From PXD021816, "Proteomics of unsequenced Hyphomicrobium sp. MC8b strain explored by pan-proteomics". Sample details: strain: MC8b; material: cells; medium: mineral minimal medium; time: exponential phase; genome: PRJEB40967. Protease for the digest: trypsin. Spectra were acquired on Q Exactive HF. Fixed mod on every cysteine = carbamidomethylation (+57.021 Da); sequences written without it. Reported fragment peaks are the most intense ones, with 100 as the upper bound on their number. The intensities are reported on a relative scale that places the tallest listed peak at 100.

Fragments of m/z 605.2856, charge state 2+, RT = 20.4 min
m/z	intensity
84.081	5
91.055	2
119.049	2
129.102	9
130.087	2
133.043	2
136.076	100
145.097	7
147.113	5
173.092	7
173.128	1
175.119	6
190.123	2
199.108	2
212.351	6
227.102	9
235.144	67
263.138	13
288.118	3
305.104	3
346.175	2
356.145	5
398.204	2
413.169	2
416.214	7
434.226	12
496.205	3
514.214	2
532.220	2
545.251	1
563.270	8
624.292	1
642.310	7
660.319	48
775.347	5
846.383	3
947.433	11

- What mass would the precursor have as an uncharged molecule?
  1208.557 Da, found by subtracting 1.00728 from the m/z and multiplying the difference by 2.

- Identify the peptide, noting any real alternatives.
  1) YVTADPEEGTK: firm

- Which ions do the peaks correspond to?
  147.113 → y1 +K
434.226 → y4 +EGT
563.270 → y5 +E
660.319 → y6 +P
775.347 → y7 +D
846.383 → y8 +A
947.433 → y9 +T
263.138 → b2 +YV
129.102 → y1-H2O
130.087 → y1-NH3
416.214 → y4-H2O
545.251 → y5-H2O
642.310 → y6-H2O
346.175 → b3-H2O
235.144 → a2
145.097 → TA-CO internal
173.092 → TA internal
199.108 → PE-CO internal
227.102 → PE internal
288.118 → TAD internal
356.145 → PEE internal
413.169 → ADPE internal
514.214 → PEEGT internal
84.081 → imm(K-NH3)
136.076 → imm(Y)

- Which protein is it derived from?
  Phosphoribosylformylglycinamidine synthase subunit PurL (purL, A0A1I7N3H2, Hyphomicrobium facile), residues 462 to 472 (other genes whose proteins hold it: 1).

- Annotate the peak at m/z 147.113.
  Ion y1 is the peak at m/z 147.113: the last residue (K), charge 1+.